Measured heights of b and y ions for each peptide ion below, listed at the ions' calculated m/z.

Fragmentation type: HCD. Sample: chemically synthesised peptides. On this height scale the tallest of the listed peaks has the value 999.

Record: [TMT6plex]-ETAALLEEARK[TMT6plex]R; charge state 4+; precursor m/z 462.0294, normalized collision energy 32
602.335   999 "b4" | 565.846   967 "y7^2" | 509.304   714 "y6^2" | 531.298   476 "b3" | 715.419   396 "b5" | 622.388   317 "y8^2" | 460.260   206 "b2" | 444.782   174 "y5^2" | 377.566   143 "y7^3" | 657.906   143 "y9^2" |
415.261   127 "y8^3" | 253.843   95 "y4^3" | 380.261   95 "y4^2" | 557.666   79 "b11^3" | 743.949   79 "y11^2" | 359.213   63 "b1" | 438.940   63 "y9^3" | 175.119   48 "y1" | 296.857   48 "y5^3" | 693.425   48 "y10^2" |
339.872   32 "y6^3" | 462.619   32 "y10^3" | 828.503   32 "b6" | 957.545   32 "b7"

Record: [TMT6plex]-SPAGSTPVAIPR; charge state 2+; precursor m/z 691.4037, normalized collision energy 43
317.202   999 "b1" | 272.172   769 "y2" | 175.119   649 "y1" | 730.393   609 "b6" | 1065.605   589 "y11" | 652.414   370 "y6" | 629.346   280 "b5" | 997.552   200 "b9" | 926.514   190 "b8" | 897.515   180 "y9" |
968.552   170 "y10" | 542.314   140 "b4" | 485.292   130 "b3" | 456.293   110 "y4" | 385.256   100 "y3" | 753.462   70 "y7" | 840.494   50 "y8" | 827.446   30 "b7" | 1110.636   30 "b10" | 555.361   20 "y5"

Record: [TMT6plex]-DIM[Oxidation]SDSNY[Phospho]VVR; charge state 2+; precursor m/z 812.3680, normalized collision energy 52
345.197   999 "b1" | 175.119   699 "y1" | 458.281   220 "b2" | 274.187   110 "y2" | 817.360   100 "y6" | 373.256   60 "y3" | 730.328   50 "y5" | 616.285   30 "y4" | 932.387   20 "y7" | 605.317   10 "b3" |
807.376   10 "b5"

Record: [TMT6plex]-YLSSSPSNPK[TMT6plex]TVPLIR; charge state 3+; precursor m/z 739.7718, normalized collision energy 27
175.119   999 "y1" | 576.887   999 "y8^2" | 860.488   999 "b12^2" | 856.499   500 "y14^2" | 1022.098   500 "b15^2"

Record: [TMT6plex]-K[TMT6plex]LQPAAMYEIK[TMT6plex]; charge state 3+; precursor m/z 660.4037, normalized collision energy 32
414.789   999 "b3^2" | 534.352   719 "b6^2" | 498.834   539 "b5^2" | 912.506   500 "y5" | 599.873   490 "b7^2" | 376.276   390 "y1" | 781.466   390 "y4" | 618.402   350 "y3" | 489.360   340 "y2" | 745.926   340 "b9^2" |
1151.633   320 "y8" | 828.571   210 "b3" | 983.543   210 "y6" | 681.404   190 "b8^2" | 350.760   140 "b2^2" | 463.315   100 "b4^2" | 1067.698   80 "b6" | 1054.580   70 "y7" | 294.218   60 "b1^2" | 576.320   60 "y8^2" |
587.428   60 "b1" | 700.512   60 "b2" | 802.468   50 "b10^2" | 1198.738   40 "b7" | 996.661   30 "b5" | 1279.692   20 "y9" | 1490.844   20 "b9"

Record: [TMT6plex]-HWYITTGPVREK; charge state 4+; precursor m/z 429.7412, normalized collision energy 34
367.229   999 "b1" | 553.308   450 "b2" | 685.399   400 "y6" | 716.372   280 "b3" | 277.158   270 "b2^2" | 628.378   260 "y5" | 786.447   230 "y7" | 887.495   230 "y8" | 531.325   190 "y4" | 358.690   180 "b3^2" |
314.692   170 "y5^2" | 343.203   130 "y6^2" | 432.257   100 "y3" | 415.232   90 "b4^2" | 184.118   60 "b1^2" | 393.727   60 "y7^2" | 444.251   40 "y8^2" | 829.456   40 "b4" | 147.113   30 "y1" | 1000.579   30 "y9" |
276.155   20 "y2" | 465.755   10 "b5^2"

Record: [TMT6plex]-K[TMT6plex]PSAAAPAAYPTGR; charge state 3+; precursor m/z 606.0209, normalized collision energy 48
421.779   999 "b4^2" | 457.297   939 "b5^2" | 386.260   799 "b3^2" | 492.816   799 "b6^2" | 175.119   749 "y1" | 430.241   739 "y4" | 587.428   509 "b1" | 294.218   460 "b1^2" | 832.431   280 "y8" | 232.140   250 "y2" |
735.378   210 "y7" | 576.861   190 "b8^2" | 664.341   190 "y6" | 593.304   150 "y5" | 1229.627   120 "y13" | 541.342   110 "b7^2" | 913.587   110 "b5" | 842.550   100 "b4" | 984.624   100 "b6" | 333.188   90 "y3" |
342.744   70 "b2^2" | 903.468   70 "y9" | 771.513   50 "b3" | 974.505   40 "y10" | 215.624   30 "y4^2" | 1132.575   30 "y12" | 612.379   20 "b9^2" | 1045.542   20 "y11"